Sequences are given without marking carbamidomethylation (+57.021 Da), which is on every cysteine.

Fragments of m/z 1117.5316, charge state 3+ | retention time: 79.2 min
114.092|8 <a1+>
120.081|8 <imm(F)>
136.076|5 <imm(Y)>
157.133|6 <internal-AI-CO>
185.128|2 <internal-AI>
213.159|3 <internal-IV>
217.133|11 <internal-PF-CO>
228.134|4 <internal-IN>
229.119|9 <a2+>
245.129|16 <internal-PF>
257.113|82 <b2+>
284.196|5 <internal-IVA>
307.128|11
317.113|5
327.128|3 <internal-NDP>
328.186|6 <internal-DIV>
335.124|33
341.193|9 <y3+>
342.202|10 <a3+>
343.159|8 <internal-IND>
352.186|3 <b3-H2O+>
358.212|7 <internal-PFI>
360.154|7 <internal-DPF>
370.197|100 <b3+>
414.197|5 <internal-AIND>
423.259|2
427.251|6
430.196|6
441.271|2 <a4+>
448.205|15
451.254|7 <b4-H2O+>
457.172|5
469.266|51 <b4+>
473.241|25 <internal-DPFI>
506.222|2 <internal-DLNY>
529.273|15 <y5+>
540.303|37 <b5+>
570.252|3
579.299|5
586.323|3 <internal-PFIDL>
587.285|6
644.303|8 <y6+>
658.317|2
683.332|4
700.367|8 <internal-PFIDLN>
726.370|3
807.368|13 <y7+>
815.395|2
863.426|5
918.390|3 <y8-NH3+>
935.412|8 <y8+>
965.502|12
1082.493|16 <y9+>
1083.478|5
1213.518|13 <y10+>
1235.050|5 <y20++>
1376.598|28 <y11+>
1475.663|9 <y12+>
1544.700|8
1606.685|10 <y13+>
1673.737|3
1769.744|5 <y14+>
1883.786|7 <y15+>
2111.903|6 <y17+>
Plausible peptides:
1. [Acetyl]-VDIVAINDPFIDLNYMVYMFQYDSTHGK - 90%
Molecular formula: C154H224N34O46S2 | Calculated mass: 3349.5675 Da | Error: +1.6 ppm | Bonds covered: 18 of 27 | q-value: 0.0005 | Protein match: Glyceraldehyde-3-phosphate dehydrogenase (GAPDH, P04406) | Organism: Homo sapiens | Order not fixed by the main ion series: V1-D2, I6-D8, P9-I11, D12-L13, S24-T25, H26-K28

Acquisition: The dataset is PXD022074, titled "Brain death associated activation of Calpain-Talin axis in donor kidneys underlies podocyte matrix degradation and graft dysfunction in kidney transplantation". Organism of origin: Homo sapiens. The sample: run type: fraction series; material: kidney cortex biopsy, pooled; fraction: gel slice 16. The proteins were cleaved with trypsin. Instrument of acquisition: Q Exactive HF.